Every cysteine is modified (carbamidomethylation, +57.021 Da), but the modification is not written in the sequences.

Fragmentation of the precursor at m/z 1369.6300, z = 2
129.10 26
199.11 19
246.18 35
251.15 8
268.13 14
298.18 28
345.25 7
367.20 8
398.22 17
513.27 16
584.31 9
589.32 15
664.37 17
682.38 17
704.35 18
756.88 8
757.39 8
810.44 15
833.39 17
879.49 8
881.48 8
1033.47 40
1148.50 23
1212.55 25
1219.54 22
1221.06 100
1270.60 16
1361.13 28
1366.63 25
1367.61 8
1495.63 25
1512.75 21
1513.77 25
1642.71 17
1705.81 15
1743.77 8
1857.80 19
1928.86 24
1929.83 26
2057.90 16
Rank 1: TPVPSTVQANTFEFADAEEDDEVKV
Certainty: 99%
Formula: C119H180N28O46
Monoisotopic mass: 2737.2607 Da
Share of listed intensity explained: 73%
Cleavages seen: 16 of 24
Protein match: Cdc42 effector protein 1 (CDC42EP1, Q00587)
Residues: 367-391
Organism: Homo sapiens
Precursor neutral mass: 2737.245 Da
Residues the ladder does not order: T1-P2, P4-V7, E13-F14, A17-E18, D21-E22, K24-V25
Explained peaks: 199.11 is b2; 246.18 is y2; 298.18 is b3; 345.25 is y3; 513.27 is internal PSTVQ; 584.31 is internal PSTVQA; 589.32 is y5; 664.37 is b7-H2O; 682.38 is b7; 704.35 is y6; 810.44 is b8; 833.39 is y7; 881.48 is b9; 1033.47 is y9; 1148.50 is y10; 1212.55 is y22-NH3²⁺; 1219.54 is y11; 1221.06 is y22²⁺; 1270.60 is y23²⁺; 1361.13 is prec-NH3²⁺; 1495.63 is y13; 1642.71 is y14; 1705.81 is b16; 1743.77 is y15; 1857.80 is y16; 1928.86 is y17

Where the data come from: Source species: Homo sapiens. Dissociation method: HCD.